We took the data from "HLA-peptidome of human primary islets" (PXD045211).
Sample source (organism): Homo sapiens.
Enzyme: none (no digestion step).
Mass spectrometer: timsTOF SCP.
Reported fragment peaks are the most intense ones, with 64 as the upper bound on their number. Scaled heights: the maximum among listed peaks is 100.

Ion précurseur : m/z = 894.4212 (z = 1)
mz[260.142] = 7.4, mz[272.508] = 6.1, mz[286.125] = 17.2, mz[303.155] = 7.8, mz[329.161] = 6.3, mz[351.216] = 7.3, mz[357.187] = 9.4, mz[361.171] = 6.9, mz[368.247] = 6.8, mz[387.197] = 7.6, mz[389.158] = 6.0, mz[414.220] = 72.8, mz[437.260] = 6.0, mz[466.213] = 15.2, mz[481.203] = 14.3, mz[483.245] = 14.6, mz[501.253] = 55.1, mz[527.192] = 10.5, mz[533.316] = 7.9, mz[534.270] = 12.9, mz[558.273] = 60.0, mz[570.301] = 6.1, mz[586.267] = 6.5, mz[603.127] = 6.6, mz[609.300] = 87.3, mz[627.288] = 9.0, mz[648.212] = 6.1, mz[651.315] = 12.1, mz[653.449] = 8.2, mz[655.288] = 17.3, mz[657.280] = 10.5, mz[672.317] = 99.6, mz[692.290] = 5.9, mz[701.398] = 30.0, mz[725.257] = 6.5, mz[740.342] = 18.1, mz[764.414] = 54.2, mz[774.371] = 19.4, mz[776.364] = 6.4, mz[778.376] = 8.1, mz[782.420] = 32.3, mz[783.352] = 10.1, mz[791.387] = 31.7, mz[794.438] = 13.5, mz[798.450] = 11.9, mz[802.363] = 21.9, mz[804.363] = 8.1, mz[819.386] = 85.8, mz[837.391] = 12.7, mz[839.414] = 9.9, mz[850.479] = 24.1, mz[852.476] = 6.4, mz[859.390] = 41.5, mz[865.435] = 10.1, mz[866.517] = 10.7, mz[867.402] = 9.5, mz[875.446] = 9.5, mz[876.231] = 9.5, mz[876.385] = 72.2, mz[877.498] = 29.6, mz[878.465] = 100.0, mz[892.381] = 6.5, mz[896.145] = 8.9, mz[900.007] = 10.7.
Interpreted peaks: 481.203 -> y5; 609.300 -> y6 +K; 740.342 -> y7 +M; 837.391 -> y8 +P; 286.125 -> b3 +GPM; 414.220 -> b4 +K; 501.253 -> b5 +S; 558.273 -> b6 +G; 672.317 -> b7 +N; 819.386 -> b8 +F; 483.245 -> b5-18; 655.288 -> b7-17; 802.363 -> b8-17; 791.387 -> a8; 260.142 -> internal MK; 387.197 -> internal KSGN
Likeliest peptide: GPMKSGNFG (99%)
Matched intensity: 46%
Cleavages seen: 8 of 8
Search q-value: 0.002
Protein match: Heterogeneous nuclear ribonucleoproteins A2/B1 (HNRNPA2B1, P22626)
Residues: 314-322
Taxon: Homo sapiens
Measured neutral mass: 893.414 Da